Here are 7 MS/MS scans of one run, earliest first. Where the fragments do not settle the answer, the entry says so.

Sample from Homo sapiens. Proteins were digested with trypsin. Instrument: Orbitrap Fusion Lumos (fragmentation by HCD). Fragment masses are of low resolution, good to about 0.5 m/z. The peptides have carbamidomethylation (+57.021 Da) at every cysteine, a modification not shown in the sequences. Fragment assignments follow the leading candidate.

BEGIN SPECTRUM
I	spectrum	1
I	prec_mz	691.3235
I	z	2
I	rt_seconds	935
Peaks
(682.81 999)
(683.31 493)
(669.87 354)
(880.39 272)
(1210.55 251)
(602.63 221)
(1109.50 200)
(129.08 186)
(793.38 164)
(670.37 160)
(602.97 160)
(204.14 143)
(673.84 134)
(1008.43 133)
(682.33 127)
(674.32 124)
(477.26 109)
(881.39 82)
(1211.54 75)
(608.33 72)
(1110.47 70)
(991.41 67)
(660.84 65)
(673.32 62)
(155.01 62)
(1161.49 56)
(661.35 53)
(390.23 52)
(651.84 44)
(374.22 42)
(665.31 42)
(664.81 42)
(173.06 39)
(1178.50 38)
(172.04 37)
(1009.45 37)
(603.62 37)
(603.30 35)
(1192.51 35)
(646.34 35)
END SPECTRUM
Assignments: y1-H2O (129.08) | b1 (172.04) | y2 (204.14) | b3 (374.22) | y4 (390.23) | y5 (477.26) | y6 (608.33) | b6 (646.34) | precursor-H2O++ (682.81) | y8 (793.38) | y9 (880.39) | y9 isotope (881.39) | y10-NH3 (991.41) | y10 (1008.43) | y10 isotope (1009.45) | y11 (1109.50) | y11 isotope (1110.47) | b11-NH3 (1161.49) | b11 (1178.50) | y12-H2O (1192.51) | y12 (1210.55) | y12 isotope (1211.54)
Call: (+43.01)-KTTQSGQMSGEGK [moderate, 80%]; else K(+43.01)TTQSGQMSGEGK [very weak, 5%]
Organism: Homo sapiens; Measured neutral mass: 1380.632 Da

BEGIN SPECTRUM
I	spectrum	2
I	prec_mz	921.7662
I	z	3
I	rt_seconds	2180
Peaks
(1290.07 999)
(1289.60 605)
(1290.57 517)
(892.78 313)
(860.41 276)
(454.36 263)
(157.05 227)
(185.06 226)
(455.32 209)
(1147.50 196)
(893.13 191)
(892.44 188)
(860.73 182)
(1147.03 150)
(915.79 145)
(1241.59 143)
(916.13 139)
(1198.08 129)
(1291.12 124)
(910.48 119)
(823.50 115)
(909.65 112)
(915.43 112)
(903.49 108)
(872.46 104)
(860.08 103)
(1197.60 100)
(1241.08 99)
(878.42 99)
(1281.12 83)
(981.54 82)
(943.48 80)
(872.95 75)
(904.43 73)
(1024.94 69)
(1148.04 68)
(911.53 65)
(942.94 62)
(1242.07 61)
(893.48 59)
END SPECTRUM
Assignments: a2 or y1-H2O (157.05) | b2 (185.06) | y8 (823.50) | y26+++ (860.08) | b9 (878.42) | y27+++ (892.78) | y9 (910.48) | y9 isotope (911.53) | precursor-H2O+++ (915.79) | y19++ (942.94) | y10 (981.54) | y20++ (1024.94) | y23++ (1147.50) | y24++ (1197.60) | y25++ (1241.08) | y26++ (1290.07)
Call: SPPSTGSTYGSSQKEESAASGGAAYTKR selected as M+1 [moderate, 75%]; else SPPSTGSTYGSSQ(+0.98)KEESAASGGAAYTKR [very weak, 15%]; else anything else [very weak, 10%]
Organism: Homo sapiens; Measured neutral mass: 2762.277 Da (M+1 peak)

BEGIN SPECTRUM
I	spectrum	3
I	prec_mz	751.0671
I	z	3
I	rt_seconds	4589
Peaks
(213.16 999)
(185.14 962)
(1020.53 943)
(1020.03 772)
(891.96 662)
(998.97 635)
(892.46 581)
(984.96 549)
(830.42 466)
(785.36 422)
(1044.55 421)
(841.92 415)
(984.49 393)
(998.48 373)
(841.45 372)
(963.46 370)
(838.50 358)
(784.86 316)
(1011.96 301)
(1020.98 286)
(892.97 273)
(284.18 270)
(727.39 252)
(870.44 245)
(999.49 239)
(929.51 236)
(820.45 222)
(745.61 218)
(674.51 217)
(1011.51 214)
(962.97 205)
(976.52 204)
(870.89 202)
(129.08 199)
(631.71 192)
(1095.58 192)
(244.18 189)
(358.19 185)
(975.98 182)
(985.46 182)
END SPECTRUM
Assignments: y1-H2O (129.08) | a2 (185.14) | b2 (213.16) | y2 (244.18) | b3 (284.18) | y13++ (727.39) | y14++ (785.36) | y7 (838.50) | y15++ (841.92) | y16++ (891.96) | y18-NH3++ or y18-H2O++ (975.98) | y18++ (984.96) | y19-NH3++ or y19-H2O++ (1011.51) | y19++ (1020.03) | y10 (1095.58)
Call: VLAGQTLDINMAGEPKPDR(+0.98)PK [very weak, 30%]; else anything else [moderate, 70%]
Measured neutral mass: 2250.179 Da

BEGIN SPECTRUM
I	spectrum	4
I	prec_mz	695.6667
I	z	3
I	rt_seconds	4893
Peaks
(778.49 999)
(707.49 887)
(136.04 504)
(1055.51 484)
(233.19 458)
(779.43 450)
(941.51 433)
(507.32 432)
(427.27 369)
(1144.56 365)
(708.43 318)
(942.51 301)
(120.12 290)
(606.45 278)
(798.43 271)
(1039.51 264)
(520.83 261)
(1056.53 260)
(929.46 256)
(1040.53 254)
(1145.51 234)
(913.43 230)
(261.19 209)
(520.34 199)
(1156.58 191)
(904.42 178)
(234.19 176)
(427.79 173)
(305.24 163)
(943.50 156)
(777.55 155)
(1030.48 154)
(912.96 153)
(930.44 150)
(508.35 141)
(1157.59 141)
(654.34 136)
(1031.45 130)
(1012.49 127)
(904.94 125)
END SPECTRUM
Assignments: imm. F (120.12) | imm. Y (136.04) | a2 (233.19) | y2 (234.19) | b2 (261.19) | y3 (305.24) | y4 (507.32) | y4 isotope (508.35) | y5 (606.45) | b11++ (654.34) | y6 (707.49) | y6 isotope (708.43) | y7 (778.49) | y7 isotope (779.43) | b7 (798.43) | y16++ (912.96) | b8 (929.46) | b8 isotope (930.44) | y8 (941.51) | y8 isotope (942.51) | b9-H2O (1012.49) | b9 (1030.48) | y9 (1055.51) | y9 isotope (1056.53) | b10 (1144.56) | b10 isotope (1145.51) | y10 (1156.58) | y10 isotope (1157.59)
Call: LFTAHNNMTNYATVW(+15.99)ASK [moderate, 75%]; else anything else [very weak, 25%]
Measured neutral mass: 2083.978 Da

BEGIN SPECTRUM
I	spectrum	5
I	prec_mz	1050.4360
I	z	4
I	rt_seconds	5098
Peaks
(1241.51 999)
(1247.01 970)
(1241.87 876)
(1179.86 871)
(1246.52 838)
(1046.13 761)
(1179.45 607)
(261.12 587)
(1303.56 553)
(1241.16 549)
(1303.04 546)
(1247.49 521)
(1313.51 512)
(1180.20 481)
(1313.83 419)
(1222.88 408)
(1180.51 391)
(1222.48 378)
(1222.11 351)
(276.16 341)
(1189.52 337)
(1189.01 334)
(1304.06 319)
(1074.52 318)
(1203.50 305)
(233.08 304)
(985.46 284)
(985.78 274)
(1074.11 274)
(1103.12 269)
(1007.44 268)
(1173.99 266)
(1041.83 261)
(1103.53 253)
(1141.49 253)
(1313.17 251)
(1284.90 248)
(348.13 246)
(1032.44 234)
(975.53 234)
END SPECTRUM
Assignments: a2 (233.08) | b2 (261.12) | y2 (276.16) | b3 (348.13) | y26+++ (1007.44) | b11-H2O (1032.44) | y28+++ or y18++ (1074.11) | y29+++ (1103.12) | b12 (1179.45) | y31+++ (1179.86) | y20++ (1189.01) | y32+++ (1203.50) | y33+++ (1222.48) | y34+++ (1241.51) | y21++ (1247.01) | y22++ (1303.56) | y36+++ (1313.51)
Call: MESEGGADDSAEEGDLLDDDDNEDRGDDQLELIKDDEK selected as M+1 [strong, 85%]; else anything else [very weak, 15%]
Organism: Homo sapiens; Measured neutral mass: 4197.715 Da (M+1 peak)

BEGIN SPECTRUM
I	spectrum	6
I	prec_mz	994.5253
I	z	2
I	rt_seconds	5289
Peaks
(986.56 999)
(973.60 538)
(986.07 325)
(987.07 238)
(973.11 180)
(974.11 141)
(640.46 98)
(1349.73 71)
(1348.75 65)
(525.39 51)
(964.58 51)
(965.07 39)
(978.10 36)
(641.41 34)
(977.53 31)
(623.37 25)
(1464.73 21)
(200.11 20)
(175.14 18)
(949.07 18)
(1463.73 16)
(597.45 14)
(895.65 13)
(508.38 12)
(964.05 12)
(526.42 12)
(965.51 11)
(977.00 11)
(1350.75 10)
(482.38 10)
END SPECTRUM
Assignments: y1 (175.14) | b1 (200.11) | b4 (525.39) | b4 isotope (526.42) | b5-NH3 (623.37) | b5 (640.46) | b5 isotope (641.41) | y13 (1348.75)
Call: (+43.01)-RPLDDGVGNQLGALVHQR [weak, 40%]; else anything else [weak, 60%]
Measured neutral mass: 1987.036 Da

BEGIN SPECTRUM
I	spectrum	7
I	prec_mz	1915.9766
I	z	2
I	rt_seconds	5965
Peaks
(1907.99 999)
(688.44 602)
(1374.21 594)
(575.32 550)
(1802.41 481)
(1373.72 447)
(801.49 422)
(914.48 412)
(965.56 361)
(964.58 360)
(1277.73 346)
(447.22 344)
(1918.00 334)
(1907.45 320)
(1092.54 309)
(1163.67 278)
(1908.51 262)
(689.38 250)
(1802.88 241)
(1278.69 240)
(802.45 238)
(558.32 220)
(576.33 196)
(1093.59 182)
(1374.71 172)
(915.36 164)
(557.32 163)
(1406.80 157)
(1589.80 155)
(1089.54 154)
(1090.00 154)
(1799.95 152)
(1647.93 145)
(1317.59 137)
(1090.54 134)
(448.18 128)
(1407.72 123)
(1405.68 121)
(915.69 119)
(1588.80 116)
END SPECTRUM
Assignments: y4 (447.22) | y4 isotope (448.18) | y5-H2O (557.32) | y5-NH3 (558.32) | y5 (575.32) | y5 isotope (576.33) | y6 (688.44) | y6 isotope (689.38) | y7 (801.49) | y7 isotope (802.45) | y8 (964.58) | y9 (1092.54) | y9 isotope (1093.59) | y10 (1163.67) | y11 (1277.73) | y11 isotope (1278.69) | y24++ (1373.72) | y12 (1405.68) | precursor-NH3++ (1907.45)
Call: IDEPLEGSEDRIITITGTQDQIQNAQYLLQNSVK selected as M+1 [very weak, 35%]; else IDEPLEGSEDRIITITGTQDQIQN(+0.98)AQYLLQNSVK [very weak, 25%]; else IDEPLEGSEDRIITITGTQDQIQNAQ(+0.98)YLLQNSVK [very weak, 10%]; else IDEPLEGSEDRIITITGTQDQ(+0.98)IQNAQYLLQNSVK [very weak, 5%]; else anything else [very weak, 25%]
Measured neutral mass: 3829.939 Da (M+1 peak)